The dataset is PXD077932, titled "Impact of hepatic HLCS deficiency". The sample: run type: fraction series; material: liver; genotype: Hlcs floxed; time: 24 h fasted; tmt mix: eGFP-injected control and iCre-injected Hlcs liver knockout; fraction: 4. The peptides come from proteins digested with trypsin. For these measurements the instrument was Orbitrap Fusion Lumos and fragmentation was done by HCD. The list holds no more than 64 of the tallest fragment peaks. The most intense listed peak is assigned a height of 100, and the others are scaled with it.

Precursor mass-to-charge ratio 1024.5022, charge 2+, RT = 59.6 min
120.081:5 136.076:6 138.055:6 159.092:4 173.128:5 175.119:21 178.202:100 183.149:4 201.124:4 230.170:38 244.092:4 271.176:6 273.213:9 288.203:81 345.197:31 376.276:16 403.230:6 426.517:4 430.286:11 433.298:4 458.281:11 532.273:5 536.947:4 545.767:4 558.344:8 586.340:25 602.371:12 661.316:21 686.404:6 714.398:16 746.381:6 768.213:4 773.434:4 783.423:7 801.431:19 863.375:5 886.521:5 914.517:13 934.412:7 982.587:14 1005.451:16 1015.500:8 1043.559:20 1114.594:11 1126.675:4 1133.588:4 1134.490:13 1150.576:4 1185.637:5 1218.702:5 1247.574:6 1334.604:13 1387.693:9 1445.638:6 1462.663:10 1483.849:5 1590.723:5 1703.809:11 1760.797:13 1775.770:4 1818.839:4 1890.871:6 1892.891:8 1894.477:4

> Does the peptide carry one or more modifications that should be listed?
Yes, this peptide carries a TMT 6/10/11-plex tag on the N-terminus.

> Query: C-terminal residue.
That is arginine (R).

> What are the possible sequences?
[TMT6plex]-DLQQSIEAASDEEDLR [confident]

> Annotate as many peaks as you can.
173.13 is int. SI-CO, 175.12 is y1, 201.12 is int. SI, 230.17 is tag ion, 271.18 is y2-NH3, 288.20 is y2, 345.20 is b1, 403.23 is y3, 430.29 is a2, 458.28 is b2, 532.27 is y4, 558.34 is a3, 586.34 is b3, 661.32 is y5, 686.40 is a4, 714.40 is b4, 773.43 is a5, 783.42 is b5-H2O, 801.43 is b5, 863.38 is y7, 886.52 is a6, 914.52 is b6, 934.41 is y8, 1005.45 is y9, 1015.50 is precursor-H2O++, 1043.56 is b7, 1114.59 is b8, 1134.49 is y10, 1185.64 is b9, 1247.57 is y11, 1334.60 is y12, 1387.69 is b11, 1445.64 is y13-NH3, 1462.66 is y13, 1590.72 is y14, 1703.81 is y15, 1760.80 is b14

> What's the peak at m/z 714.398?
m/z 714.398 is identified as b4, representing the first 4 residues (DLQQ), charge 1+.

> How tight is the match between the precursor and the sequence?
Expected m/z 1024.5027; deviation -0.5 ppm.

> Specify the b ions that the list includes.
b1, b2, b3, b4, b5, b6, b7, b8, b9, b11 and b14.